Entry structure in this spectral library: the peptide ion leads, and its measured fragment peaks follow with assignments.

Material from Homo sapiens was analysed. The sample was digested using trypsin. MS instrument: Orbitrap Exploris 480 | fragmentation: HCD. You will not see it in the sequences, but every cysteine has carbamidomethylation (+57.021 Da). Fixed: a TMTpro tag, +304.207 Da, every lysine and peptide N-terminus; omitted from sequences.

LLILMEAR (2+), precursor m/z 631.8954
* 110.071,4
* 112.087,6 [R-17 immonium]
* 114.066,4
* 116.071,4
* 120.081,6
* 123.075,4
* 158.092,10 [y1-17]
* 175.119,35 [y1]
* 227.175,7 [int. LI]
* 229.129,7 [y2-17]
* 230.170,9
* 246.156,49 [y2]
* 261.090,4 [int. ME]
* 305.214,8 [tag ion]
* 340.161,4
* 340.259,5 [int. LIL]
* 348.272,5
* 349.269,4
* 376.267,4
* 377.264,3
* 390.303,7 [a1]
* 418.298,20 [b1]
* 461.355,4
* 489.212,3 [y4-17]
* 489.349,5
* 506.239,4 [y4]
* 531.382,21 [b2]
* 619.322,6 [y5]
* 644.466,26 [b3]
* 732.408,5 [y6]
* 757.550,16 [b4]
* 845.491,10 [y7]
* 1033.619,9
* 1089.638,6
* 1090.640,14
* 1105.657,24
* 1106.660,35
* 1107.665,100
* 1135.658,4
* 1136.663,5
ID confidence: near certain, 99%

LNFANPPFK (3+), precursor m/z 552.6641
* 110.071,22
* 120.081,100 [F immonium]
* 136.076,8
* 139.087,9
* 183.149,7
* 195.113,6 [int. PP]
* 195.655,5
* 211.144,6
* 217.133,26 [int. PF-28]
* 230.170,25
* 245.128,8 [int. PF]
* 305.214,34 [tag ion]
* 340.186,5
* 348.224,40 [y3^2+]
* 388.288,18
* 390.304,13 [a1]
* 396.750,35 [y4^2+]
* 418.298,38 [b1]
* 436.745,8
* 451.320,86 [y1]
* 475.320,5
* 496.859,4
* 504.346,7 [a2]
* 510.856,27
* 532.341,99 [b2]
* 564.404,12
* 598.388,49 [y2]
* 637.375,7
* 651.415,26 [a3]
* 679.410,56 [b3]
* 690.410,6
* 695.441,62 [y3]
* 704.372,10
* 722.452,6 [a4]
* 750.446,24 [b4]
* 792.494,21 [y4]
* 819.467,8
* 822.456,5
* 864.490,19 [b5]
* 954.492,5
ID confidence: near certain, 99%

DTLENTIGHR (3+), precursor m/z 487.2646
* 110.071,16 [H immonium]
* 158.092,8 [y1-17]
* 167.092,6 [int. GH-28]
* 171.076,5
* 175.119,49 [y1]
* 187.144,9
* 195.087,17 [int. GH]
* 198.087,4 [int. NT-18]
* 216.097,6 [int. NT]
* 226.082,6
* 230.170,5
* 252.144,6
* 260.656,5
* 295.151,7 [y2-17]
* 305.214,5 [tag ion]
* 312.177,8 [y2]
* 352.172,13 [y3-17]
* 369.198,61 [y3]
* 420.240,51 [b1]
* 477.261,9
* 482.282,32 [y4]
* 493.293,18 [a2]
* 503.277,15 [b2-18]
* 520.283,4
* 521.288,100 [b2]
* 583.330,18 [y5]
* 590.345,4
* 606.377,15 [a3]
* 616.362,6 [b3-18]
* 634.372,41 [b3]
* 679.362,5 [y6-18]
* 680.345,12 [y6-17]
* 697.373,27 [y6]
* 735.419,5 [a4]
* 763.414,24 [b4]
* 791.377,5
* 808.406,5 [y7-18]
* 809.389,10 [y7-17]
* 826.415,12 [y7]
* 877.457,8 [b5]
ID confidence: near certain, 99%

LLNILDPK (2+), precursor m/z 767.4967
* 110.071,21
* 112.087,7
* 116.071,6
* 120.081,14
* 158.092,7
* 175.119,48
* 229.118,6 [int. LD]
* 230.170,28
* 269.124,6
* 291.178,6
* 305.214,23 [tag ion]
* 388.288,7
* 390.304,15 [a1]
* 392.247,7
* 403.230,38
* 418.298,34 [b1]
* 451.320,15 [y1]
* 527.808,6
* 531.383,15 [b2]
* 541.805,9
* 548.373,100 [y2]
* 645.426,30 [b3]
* 663.403,8 [y3]
* 720.382,37
* 730.515,7 [a4]
* 748.366,6
* 758.510,16 [b4]
* 776.924,10
* 861.450,22
* 871.594,9 [b5]
* 976.477,8
* 986.621,30 [b6]
* 1064.531,7
* 1072.042,7
* 1072.542,12
* 1105.520,8
* 1218.604,7
* 1283.634,6
* 1284.640,7
* 1285.639,8
ID confidence: near certain, 99%